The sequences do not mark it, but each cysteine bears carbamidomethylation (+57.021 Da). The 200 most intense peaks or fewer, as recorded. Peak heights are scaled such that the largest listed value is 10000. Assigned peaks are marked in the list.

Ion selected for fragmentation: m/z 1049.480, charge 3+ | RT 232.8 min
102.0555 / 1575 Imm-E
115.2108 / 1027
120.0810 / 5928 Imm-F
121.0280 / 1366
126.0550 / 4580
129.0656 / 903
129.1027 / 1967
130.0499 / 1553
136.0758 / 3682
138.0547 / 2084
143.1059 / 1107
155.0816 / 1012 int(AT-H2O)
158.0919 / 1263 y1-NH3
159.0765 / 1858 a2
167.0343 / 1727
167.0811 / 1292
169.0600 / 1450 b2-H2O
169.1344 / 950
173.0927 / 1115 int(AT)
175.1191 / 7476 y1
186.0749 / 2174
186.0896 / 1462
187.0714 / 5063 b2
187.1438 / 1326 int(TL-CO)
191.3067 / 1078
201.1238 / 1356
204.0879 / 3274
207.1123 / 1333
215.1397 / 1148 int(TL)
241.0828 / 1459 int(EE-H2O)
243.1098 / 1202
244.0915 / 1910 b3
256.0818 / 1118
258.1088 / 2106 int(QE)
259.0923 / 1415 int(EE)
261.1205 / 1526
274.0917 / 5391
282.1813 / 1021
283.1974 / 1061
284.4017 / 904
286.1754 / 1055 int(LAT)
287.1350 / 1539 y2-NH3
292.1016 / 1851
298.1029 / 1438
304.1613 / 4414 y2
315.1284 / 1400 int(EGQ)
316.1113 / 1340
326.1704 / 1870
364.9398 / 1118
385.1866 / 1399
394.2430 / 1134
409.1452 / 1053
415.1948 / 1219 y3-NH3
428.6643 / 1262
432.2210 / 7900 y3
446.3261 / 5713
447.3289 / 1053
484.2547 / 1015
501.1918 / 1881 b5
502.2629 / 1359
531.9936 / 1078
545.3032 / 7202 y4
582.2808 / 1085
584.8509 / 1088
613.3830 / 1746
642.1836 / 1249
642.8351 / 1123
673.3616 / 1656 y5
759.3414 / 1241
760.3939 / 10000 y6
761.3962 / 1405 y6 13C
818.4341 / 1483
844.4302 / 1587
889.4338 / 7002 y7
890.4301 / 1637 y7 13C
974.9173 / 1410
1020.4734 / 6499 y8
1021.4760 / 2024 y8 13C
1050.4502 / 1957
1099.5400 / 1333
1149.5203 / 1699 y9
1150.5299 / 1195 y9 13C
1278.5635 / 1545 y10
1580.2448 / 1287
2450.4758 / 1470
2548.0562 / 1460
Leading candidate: GEGQEPAFSFLATLASSSSEEMESQLQER as its M+1 isotope
Reliability: 0.90
PTMs: none | Formula: C132H205N35O52S | Calculated mass: 3144.4194 Da | Share of listed intensity explained: 53% | Precursor neutral mass: 3145.418 Da (M+1 peak) | Order taken from the database: G1-E2, Q4-E5, P6-S19

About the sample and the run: Origin (species): Homo sapiens. The sample: strain: HUVEC (primary human umbilical vein endothelial cells); material: endothelial cells; treatment: interleukin 1-beta; extract: nuclear protein fraction; method: label-free DDA, Q Exactive. Digested with trypsin. Tandem mass spectra were obtained by HCD.